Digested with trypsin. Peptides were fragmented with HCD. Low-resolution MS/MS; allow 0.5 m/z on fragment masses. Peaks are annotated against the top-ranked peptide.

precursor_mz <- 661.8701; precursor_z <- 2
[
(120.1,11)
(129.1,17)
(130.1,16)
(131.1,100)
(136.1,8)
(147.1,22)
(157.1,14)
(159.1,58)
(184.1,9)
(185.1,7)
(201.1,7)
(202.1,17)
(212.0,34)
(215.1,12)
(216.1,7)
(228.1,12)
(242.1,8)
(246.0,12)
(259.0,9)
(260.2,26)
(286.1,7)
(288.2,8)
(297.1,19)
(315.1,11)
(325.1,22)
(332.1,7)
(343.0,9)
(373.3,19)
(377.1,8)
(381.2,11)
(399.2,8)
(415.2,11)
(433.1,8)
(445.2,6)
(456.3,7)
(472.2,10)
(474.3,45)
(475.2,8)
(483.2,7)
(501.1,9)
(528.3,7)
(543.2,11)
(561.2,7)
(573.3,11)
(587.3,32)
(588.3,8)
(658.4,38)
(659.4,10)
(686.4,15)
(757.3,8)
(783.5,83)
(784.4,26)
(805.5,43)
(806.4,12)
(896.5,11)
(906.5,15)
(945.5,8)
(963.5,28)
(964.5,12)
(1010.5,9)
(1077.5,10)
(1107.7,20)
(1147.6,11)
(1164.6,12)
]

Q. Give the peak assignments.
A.
mz,ion
147.1,y1
260.2,y2
373.3,y3
474.3,y4
587.3,y5
658.4,y6
805.5,y7
906.5,y8
963.5,y9
1077.5,y10
1164.6,y11
159.1,b2
246.0,b3
129.1,y1-H2O
242.1,y2-H2O
456.3,y4-H2O
945.5,y9-H2O
1147.6,y11-NH3
228.1,b3-H2O
343.0,b4-NH3
501.1,b6-NH3
131.1,a2
332.1,a4
120.1,F immonium
475.2,y4 isotope
588.3,y5 isotope
659.4,y6 isotope
806.4,y7 isotope
964.5,y9 isotope

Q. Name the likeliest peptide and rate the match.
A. SASNGTFALTLLK - secure

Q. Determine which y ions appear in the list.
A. y1, y2, y3, y4, y5, y6, y7, y8, y9, y10 and y11.

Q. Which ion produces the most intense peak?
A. m/z 131.1 = a2; the first 2 residues (SA), charge 1+, minus CO.

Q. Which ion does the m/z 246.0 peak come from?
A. The m/z 246.0 peak is b3, meaning the first 3 residues (SAS), charge 1+.

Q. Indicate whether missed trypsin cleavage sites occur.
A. Zero missed sites.